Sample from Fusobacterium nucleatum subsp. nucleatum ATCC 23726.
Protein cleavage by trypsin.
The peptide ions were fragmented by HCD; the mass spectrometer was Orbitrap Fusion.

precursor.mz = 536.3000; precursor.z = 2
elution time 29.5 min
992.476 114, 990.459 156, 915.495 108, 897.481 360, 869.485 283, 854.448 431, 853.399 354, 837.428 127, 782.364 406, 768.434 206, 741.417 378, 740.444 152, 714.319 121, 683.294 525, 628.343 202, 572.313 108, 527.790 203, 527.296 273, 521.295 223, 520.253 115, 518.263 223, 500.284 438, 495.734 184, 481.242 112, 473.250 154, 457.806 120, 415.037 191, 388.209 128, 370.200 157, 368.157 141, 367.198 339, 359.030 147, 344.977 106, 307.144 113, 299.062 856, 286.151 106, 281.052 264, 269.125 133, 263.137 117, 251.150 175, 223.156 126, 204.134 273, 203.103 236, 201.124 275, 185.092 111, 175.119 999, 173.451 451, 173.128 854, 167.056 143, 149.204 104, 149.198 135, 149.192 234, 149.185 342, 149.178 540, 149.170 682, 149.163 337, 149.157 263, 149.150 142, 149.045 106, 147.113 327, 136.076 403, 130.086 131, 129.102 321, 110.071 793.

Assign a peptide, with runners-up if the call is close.
SLSRQPVER
Probability: 0.99

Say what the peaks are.
173.128 (a2+), 175.119 (y1+), 201.124 (b2+), 286.151 (y2-H2O+), 500.284 (y4+), 527.296 (p-H2O++), 527.790 (p-NH3++), 572.313 (b5+), 628.343 (y5+), 740.444 (a7+), 768.434 (b7+), 854.448 (y7-NH3+), 869.485 (a8+), 897.481 (b8+)
Probably mixed in: TEHLHHAVGQC(cam)YR (3+), giving 368.157 (b3+), 481.242 (b4+), 683.294 (y5+), 782.364 (y6+), 853.399 (y7+), 990.459 (y8+)